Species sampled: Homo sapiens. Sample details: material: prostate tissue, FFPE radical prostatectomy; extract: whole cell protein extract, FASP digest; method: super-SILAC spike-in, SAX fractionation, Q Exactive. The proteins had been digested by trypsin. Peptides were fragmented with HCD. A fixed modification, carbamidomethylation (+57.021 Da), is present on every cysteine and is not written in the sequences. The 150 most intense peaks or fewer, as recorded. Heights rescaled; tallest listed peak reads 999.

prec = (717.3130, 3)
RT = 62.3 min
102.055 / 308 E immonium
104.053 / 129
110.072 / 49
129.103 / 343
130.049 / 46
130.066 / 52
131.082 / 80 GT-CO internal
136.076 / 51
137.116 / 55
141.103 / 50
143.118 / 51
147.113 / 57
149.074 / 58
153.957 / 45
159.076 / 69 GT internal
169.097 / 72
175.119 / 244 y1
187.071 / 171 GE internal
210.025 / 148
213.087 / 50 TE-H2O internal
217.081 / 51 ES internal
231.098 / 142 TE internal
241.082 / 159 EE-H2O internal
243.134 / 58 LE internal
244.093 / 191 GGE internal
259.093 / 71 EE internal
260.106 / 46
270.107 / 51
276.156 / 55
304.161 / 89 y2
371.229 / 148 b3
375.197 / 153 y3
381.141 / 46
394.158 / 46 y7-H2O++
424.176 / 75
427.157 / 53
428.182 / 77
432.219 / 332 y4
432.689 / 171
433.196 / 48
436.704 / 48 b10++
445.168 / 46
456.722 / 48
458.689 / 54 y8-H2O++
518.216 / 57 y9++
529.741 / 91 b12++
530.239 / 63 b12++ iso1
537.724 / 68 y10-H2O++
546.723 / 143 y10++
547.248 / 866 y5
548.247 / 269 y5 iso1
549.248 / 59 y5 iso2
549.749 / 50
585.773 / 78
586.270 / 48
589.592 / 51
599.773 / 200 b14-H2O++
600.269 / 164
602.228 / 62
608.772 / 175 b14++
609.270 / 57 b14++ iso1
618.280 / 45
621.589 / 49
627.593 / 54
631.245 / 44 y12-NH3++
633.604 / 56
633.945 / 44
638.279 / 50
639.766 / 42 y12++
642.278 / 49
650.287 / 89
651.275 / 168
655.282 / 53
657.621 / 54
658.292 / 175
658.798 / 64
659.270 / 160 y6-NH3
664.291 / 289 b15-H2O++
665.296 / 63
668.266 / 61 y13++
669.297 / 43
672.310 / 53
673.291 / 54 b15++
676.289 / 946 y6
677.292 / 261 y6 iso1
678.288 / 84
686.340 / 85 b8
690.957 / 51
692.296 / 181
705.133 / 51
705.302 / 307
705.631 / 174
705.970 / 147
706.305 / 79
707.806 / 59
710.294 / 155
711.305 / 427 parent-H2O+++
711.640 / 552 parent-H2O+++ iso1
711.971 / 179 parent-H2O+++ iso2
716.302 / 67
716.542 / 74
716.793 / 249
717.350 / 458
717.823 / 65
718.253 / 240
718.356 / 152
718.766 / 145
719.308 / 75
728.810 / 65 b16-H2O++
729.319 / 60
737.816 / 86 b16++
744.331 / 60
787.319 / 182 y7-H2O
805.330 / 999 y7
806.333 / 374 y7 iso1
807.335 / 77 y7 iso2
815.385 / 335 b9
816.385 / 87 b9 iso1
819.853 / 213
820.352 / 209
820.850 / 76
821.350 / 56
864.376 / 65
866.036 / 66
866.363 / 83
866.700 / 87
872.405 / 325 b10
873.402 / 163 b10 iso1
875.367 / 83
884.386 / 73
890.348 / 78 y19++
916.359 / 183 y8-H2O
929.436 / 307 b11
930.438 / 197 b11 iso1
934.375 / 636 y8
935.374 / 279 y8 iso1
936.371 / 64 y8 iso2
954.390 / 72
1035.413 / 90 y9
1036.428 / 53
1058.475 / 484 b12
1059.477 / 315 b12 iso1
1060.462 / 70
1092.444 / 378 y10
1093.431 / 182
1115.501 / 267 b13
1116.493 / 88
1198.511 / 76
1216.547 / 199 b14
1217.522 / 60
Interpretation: KLESGGGGEGGEGTEEEDGAER
Confidence: 0.99
Modifications: none
Formula: C83H132N26O41
Theoretical neutral mass: 2148.9043 Da
Precursor mass error: +6.0 ppm
Bonds covered: 15 of 21